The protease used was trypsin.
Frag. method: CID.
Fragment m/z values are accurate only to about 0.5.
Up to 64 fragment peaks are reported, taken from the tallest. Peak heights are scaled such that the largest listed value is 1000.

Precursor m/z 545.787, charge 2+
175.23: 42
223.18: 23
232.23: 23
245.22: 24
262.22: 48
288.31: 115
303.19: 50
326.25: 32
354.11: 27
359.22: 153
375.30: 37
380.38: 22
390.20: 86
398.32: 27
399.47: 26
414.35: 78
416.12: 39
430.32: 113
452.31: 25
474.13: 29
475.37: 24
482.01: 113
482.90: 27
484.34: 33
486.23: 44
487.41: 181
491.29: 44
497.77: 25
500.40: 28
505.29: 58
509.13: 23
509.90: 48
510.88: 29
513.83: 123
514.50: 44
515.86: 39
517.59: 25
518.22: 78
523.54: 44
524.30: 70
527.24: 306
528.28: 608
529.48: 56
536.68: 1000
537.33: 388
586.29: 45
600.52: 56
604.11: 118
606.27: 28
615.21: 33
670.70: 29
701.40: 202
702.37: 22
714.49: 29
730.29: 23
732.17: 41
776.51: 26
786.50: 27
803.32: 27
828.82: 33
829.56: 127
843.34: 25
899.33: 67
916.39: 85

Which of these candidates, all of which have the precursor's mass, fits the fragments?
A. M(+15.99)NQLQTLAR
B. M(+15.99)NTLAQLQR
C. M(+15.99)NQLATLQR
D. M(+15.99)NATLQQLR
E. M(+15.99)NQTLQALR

Answer E: M(+15.99)NQTLQALR. Matches among the b and y ions: 8 for A, 7 for B, 9 for C, 7 for D and 14 for E.

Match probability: 0.99
Fragment assignments:
- 175.23: y1
- 245.22: b2-NH3
- 262.22: b2
- 288.31: y2
- 359.22: y3
- 390.20: b3
- 474.13: b4-NH3
- 487.41: y4
- 491.29: b4
- 536.68: precursor-H2O++
- 586.29: b5-H2O
- 600.52: y5
- 604.11: b5
- 701.40: y6
- 702.37: y6 isotope
- 714.49: b6-H2O
- 786.50: b7-NH3
- 803.32: b7
- 829.56: y7
- 916.39: b8